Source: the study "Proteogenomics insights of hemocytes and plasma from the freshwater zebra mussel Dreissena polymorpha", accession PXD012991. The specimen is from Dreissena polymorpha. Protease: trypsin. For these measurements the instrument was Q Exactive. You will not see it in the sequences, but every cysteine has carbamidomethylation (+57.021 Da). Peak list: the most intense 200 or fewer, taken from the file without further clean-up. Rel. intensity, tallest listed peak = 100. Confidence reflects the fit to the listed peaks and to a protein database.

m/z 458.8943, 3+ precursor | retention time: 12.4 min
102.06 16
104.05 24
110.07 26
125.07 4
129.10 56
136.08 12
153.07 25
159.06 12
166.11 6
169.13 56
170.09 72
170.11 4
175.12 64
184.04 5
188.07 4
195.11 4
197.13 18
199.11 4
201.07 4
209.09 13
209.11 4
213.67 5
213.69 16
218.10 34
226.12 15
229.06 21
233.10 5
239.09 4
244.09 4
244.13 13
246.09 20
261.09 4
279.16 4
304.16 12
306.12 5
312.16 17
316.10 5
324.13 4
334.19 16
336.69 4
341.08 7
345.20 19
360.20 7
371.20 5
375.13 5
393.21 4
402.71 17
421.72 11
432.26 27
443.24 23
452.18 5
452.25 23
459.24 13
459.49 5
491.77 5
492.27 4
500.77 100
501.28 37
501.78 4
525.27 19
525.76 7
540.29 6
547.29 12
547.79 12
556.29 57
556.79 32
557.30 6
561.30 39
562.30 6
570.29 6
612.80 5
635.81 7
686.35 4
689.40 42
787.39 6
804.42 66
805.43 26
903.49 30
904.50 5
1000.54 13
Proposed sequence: NMEPVDKEKER (firm, 99%)
PTMs: none | Elemental formula: C56H95N17O21S | Intensity explained: 65% | Bond coverage: 9 of 10 | Protein's organism: Dreissena polymorpha | Order taken from the database: N1-M2
Labelled peaks: imm(E) = 102.06, imm(M) = 104.05, internal PV-CO = 169.13, y1 = 175.12, internal PV = 197.13, a2 = 218.10, b2-NH3 = 229.06, internal ME-CO = 233.10, internal DK = 244.13, b2 = 246.09, internal ME = 261.09, y2 = 304.16, internal PVD = 312.16, y8 3+ = 334.19, y5-NH3 2+ = 336.69, y5 2+ = 345.20, b3 = 375.13, y6 2+ = 402.71, y3 = 432.26, y7 2+ = 452.25, y8-H2O 2+ = 491.77, y8 2+ = 500.77, y8 2+ isotope = 501.28, y8 2+ 2nd isotope = 501.78, y9-H2O 2+ = 556.29, y9-H2O 2+ isotope = 556.79, y4 = 561.30, y4 isotope = 562.30, y5 = 689.40, y6-NH3 = 787.39, y6 = 804.42, y6 isotope = 805.43, y7 = 903.49, y7 isotope = 904.50, y8 = 1000.54